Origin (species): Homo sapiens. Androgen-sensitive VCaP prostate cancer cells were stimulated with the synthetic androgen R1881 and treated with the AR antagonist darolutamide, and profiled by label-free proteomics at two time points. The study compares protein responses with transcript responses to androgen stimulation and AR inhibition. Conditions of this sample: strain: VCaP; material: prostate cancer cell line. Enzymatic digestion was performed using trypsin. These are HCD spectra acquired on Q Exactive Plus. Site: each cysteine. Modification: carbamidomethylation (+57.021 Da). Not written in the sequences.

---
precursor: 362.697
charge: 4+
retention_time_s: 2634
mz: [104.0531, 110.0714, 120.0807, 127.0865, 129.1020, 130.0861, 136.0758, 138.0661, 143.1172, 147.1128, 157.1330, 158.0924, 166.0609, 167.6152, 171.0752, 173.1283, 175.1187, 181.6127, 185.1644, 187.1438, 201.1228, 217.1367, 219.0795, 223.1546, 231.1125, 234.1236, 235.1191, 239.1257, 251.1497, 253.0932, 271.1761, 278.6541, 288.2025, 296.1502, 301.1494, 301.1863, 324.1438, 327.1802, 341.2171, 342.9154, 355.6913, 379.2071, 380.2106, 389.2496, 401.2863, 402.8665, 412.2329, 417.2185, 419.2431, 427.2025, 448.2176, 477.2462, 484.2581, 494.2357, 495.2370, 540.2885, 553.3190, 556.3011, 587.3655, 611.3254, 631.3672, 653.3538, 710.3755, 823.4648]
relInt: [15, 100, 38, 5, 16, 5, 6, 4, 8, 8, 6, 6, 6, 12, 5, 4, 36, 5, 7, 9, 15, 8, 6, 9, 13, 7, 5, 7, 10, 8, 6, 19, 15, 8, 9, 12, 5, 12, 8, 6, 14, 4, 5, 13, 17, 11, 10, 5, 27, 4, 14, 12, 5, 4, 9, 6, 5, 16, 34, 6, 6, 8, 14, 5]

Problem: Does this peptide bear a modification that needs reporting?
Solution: The answer is no.

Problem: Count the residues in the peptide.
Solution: It contains 12 residues.

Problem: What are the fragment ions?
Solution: 104.0531: immonium M; 110.0714: immonium H; 127.0865: b3+++; 158.0924: y1-NH3; 175.1187: y1; 181.6127: b3-NH3++; 223.1546: int LH-CO; 235.1191: int PH; 239.1257: b4-NH3++; 251.1497: int LH; 253.0932: int HD; 271.1761: y2-NH3; 278.6541: y4++; 288.2025: y2; 327.1802: y5++; 355.6913: y6++; 402.8665: y10+++; 412.2329: y7++; 419.2431: y3; 477.2462: b4-NH3; 556.3011: y4; 653.3538: y5; 710.3755: y6; 823.4648: y7

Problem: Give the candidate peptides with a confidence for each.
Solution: KLHDMLGPHMLR (very strong)

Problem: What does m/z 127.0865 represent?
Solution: The peak at m/z 127.0865 is assigned to b3+++, which represents the first 3 residues (KLH), charge 3+.

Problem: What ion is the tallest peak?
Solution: The peak at m/z 110.0714 comes from immonium H, that is, the immonium ion of histidine.

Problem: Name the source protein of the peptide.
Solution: Chromodomain-helicase-DNA-binding protein 4 (CHD4, Q14839), residues 945 to 956.

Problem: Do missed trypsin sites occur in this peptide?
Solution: 1; cleavage was missed after K1.